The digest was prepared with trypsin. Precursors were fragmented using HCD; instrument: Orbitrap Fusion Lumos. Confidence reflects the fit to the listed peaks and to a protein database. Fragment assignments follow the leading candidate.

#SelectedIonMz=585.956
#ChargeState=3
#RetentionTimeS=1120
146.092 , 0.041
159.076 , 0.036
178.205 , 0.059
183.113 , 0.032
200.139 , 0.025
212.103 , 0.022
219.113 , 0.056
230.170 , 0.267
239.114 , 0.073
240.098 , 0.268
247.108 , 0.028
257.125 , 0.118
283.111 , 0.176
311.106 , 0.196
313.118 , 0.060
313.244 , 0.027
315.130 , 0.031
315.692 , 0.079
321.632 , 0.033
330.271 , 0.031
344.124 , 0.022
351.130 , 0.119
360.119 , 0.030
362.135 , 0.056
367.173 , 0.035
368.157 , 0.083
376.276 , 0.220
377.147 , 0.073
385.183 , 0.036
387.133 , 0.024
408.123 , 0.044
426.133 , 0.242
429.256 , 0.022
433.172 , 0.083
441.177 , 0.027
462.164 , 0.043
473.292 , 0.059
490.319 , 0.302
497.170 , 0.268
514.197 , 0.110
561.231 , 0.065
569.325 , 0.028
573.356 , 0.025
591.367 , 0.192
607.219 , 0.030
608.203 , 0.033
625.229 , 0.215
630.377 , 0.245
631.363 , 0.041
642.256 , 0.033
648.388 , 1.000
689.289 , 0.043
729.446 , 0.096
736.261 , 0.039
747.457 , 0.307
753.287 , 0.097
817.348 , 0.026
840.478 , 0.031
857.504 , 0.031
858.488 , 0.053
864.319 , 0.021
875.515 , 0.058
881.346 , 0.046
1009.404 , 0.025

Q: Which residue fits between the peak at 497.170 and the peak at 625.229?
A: Here the gap is 128.059, a match for glutamine (Q) with its residue mass of 128.059.

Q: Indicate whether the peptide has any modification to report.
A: Yes, specifically oxidation on M1 and a TMT 6/10/11-plex tag on K13.

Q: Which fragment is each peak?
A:
m/z 648.39: y4
m/z 747.46: y5
m/z 490.32: y2
m/z 497.17: b4
m/z 230.17: whole tag
m/z 630.38: y4-H2O
m/z 426.13: b3
m/z 376.28: y1
m/z 625.23: b5
m/z 311.11: b2
m/z 591.37: y3
m/z 283.11: a2
m/z 257.13: QQ internal
m/z 753.29: b6
m/z 729.45: y5-H2O
m/z 433.17: b4-CH4SO
m/z 315.69: y4-H2O^2+
m/z 561.23: b5-CH4SO
m/z 473.29: y2-NH3
m/z 875.52: y6
m/z 362.14: b3-CH4SO
m/z 858.49: y6-NH3
m/z 881.35: b7
m/z 408.12: b3-H2O
m/z 689.29: b6-CH4SO
m/z 631.36: y4-NH3
m/z 736.26: b6-NH3
m/z 159.08: GT internal
m/z 385.18: QQQ internal
m/z 608.20: b5-NH3
m/z 315.13: DAQ internal
m/z 857.50: y6-H2O
m/z 607.22: b5-H2O
m/z 247.11: b2-CH4SO
m/z 817.35: b7-CH4SO
m/z 1009.40: b8
m/z 573.36: y3-H2O
m/z 429.26: y6-H2O^2+
m/z 864.32: b7-NH3

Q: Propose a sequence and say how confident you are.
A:
  M[+15.9949]YDAQQQQVGTNK[+229.1629] (0.99)

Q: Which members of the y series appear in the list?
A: y1, y2, y3, y4, y5 and y6.

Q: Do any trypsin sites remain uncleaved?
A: No missed sites.